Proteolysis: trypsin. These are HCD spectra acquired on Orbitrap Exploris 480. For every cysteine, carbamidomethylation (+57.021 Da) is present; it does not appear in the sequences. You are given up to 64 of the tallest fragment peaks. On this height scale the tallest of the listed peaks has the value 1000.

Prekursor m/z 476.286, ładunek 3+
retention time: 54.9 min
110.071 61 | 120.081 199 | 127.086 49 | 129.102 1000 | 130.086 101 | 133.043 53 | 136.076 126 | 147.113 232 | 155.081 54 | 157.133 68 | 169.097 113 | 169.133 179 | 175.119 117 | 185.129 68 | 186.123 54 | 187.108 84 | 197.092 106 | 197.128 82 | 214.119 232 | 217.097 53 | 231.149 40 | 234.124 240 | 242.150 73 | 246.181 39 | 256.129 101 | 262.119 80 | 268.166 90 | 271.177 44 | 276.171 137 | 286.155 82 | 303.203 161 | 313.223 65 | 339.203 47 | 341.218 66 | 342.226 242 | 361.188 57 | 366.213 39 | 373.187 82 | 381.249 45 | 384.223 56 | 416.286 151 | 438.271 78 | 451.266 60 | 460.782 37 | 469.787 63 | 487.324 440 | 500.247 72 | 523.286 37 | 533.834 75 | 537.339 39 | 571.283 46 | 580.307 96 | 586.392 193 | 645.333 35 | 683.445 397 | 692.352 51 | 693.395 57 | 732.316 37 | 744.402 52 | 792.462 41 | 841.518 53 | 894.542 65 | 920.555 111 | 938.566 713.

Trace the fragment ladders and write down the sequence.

Since the precursor at m/z 476.286 has charge 3+, its neutral mass is 1425.836 Da.

We read the y series from the C-terminus, starting from water plus a proton (19.018):
y1 147.113: +128.095 = K
y2 246.181: +99.068 = V
y3 303.203: +57.022 = G
y4 416.286: +113.083 = L/I
y5 487.324: +71.038 = A
y6 586.392: +99.068 = V
y7 683.445: +97.053 = P
y9 841.518: +158.073 = perhaps A + S, or G + T (order unknown)
y10 938.566: +97.048 = P
End of the y ladder to MH+: 488.28 = a gap (residues unknown)

b ions read from the N-terminal end; the starting point is a proton (1.007):
b2 214.119: +213.112 = perhaps G + R, or N + V (order unknown)
b3 361.188: +147.069 = F
b(n) 744.402: +383.214 = a gap (residues unknown)

Joining the ladders at b 361.188 and y 938.566: 128.10 = K

Combined: {213.112}FKP{158.073}PVALGVK. These steps give only the mass of each gap. L stands for leucine or isoleucine, which have the same mass.

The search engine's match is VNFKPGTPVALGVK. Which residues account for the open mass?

213.112: VN, 213.111 by calculation
158.073: GT, 158.069 by calculation
Calculated mass 1425.834 Da; observed 1425.836 Da.

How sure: almost certain
Fragment annotation: 120.081 -> imm F, 127.086 -> int. PG-CO, 129.102 -> y1-H2O, 130.086 -> y1-NH3, 147.113 -> y1, 155.081 -> int. PG, 157.133 -> int. AL-CO, 169.133 -> int. PV-CO, 185.129 -> int. AL, 186.123 -> a2, 197.092 -> b2-NH3, 197.128 -> int. PV, 214.119 -> b2, 234.124 -> int. NF-CO, 242.150 -> int. ALG, 246.181 -> y2, 256.129 -> int. PGT, 262.119 -> int. NF, 268.166 -> int. PVA, 276.171 -> int. FK, 303.203 -> y3, 341.218 -> int. VALG, 342.226 -> y7²⁺, 361.188 -> b3, 381.249 -> int. PVAL, 384.223 -> int. KPGT, 416.286 -> y4, 438.271 -> int. PVALG, 460.782 -> y10-H2O²⁺, 469.787 -> y10²⁺, 487.324 -> y5, 523.286 -> int. PGTPVA, 533.834 -> y11²⁺, 537.339 -> int. PVALGV, 586.392 -> y6, 683.445 -> y7, 744.402 -> b7, 841.518 -> y9, 920.555 -> y10-H2O, 938.566 -> y10